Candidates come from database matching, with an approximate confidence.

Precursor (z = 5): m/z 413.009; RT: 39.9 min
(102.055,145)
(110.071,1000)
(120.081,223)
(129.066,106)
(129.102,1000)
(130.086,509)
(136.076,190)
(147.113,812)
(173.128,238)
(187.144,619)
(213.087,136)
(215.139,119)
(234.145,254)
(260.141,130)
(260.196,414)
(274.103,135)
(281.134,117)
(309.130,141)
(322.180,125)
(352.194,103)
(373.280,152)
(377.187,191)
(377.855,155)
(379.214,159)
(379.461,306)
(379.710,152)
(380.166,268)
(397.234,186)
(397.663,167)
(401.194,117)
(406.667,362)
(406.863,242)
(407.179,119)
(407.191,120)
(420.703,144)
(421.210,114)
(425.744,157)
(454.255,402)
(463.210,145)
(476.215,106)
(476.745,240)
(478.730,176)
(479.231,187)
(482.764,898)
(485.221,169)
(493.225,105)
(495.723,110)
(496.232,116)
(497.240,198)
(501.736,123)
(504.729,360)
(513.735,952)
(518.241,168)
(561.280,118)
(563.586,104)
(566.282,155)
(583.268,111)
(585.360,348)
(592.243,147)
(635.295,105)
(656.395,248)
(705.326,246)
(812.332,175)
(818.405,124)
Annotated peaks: Imm-E 102.055; Imm-H 110.071; int. GA 129.066; y1-H2O 129.102; y1-NH3 130.086; Imm-Y 136.076; y1 147.113; y3^2+ 187.144; int. PD 213.087; b2 215.139; y2 260.196; int. SEG 274.103; int. GGGH 309.130; y10^3+ 322.180; b3 352.194; y3 373.280; b6^2+ 377.187; y7^2+ 397.234; b7^2+ 420.703; y8^2+ 425.744; y9^2+ 454.255; b8-H2O^2+ 476.215; y10^2+ 482.764; b8^2+ 485.221; b9-H2O^2+ 504.729; b9^2+ 513.735; b17^3+ 563.586; y5 585.360; y6 656.395
Candidate: TIHTYHSEGAGGGHAPDIIK
Chance of being right: 99%
Theoretical neutral mass: 2060.0076 Da | Explained intensity: 62% | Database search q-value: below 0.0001

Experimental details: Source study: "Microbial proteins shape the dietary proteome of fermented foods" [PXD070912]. Metaproteomic survey of 17 fermented foods, each analysed in triplicate, to measure how much microbial protein contributes to the food proteome. This subset holds three tempeh runs. Sample details: material: tempeh; extract: SDS lysate, S-Trap tryptic peptides. Digested with trypsin. Recorded with HCD fragmentation (instrument: Orbitrap Exploris 480).